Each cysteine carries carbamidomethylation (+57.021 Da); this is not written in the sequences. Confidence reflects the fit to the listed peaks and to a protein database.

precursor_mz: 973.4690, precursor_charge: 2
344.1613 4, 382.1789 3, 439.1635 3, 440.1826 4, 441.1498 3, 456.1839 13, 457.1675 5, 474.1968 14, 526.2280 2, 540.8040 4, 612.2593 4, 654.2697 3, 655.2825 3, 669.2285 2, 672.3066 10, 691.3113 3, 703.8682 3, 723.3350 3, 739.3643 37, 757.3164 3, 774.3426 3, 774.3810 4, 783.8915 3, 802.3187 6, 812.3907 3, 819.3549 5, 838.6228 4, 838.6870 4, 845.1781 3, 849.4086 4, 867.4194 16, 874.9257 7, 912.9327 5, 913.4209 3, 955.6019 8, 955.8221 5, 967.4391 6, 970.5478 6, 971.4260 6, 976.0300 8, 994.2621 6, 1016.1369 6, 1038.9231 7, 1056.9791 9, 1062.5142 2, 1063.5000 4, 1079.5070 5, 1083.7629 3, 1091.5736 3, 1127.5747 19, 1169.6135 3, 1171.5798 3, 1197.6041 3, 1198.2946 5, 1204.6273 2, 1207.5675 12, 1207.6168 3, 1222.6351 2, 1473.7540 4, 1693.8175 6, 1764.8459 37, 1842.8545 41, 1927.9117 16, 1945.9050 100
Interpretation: SGQSNPTFFLQK(+86.04)GSQAY (possible)
Explained peaks:
y6 739.36
b16 1764.85
y9 1127.57
y7 867.42
b5 474.20
b5-H2O 456.18
b11 1207.57
b7 672.31
b15 1693.82
b8 819.35
b10 1079.51
b5-NH3 457.17
b14-H2O++ 774.38
y7-H2O 849.41

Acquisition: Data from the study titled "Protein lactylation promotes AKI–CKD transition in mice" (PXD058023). The sample derives from Mus musculus. Sample details: material: kidney. Cleavage enzyme: trypsin. What were the spectra measured on? timsTOF Pro. Multiply charged fragments may be listed at their singly charged m/z, since the data were charge-deconvoluted.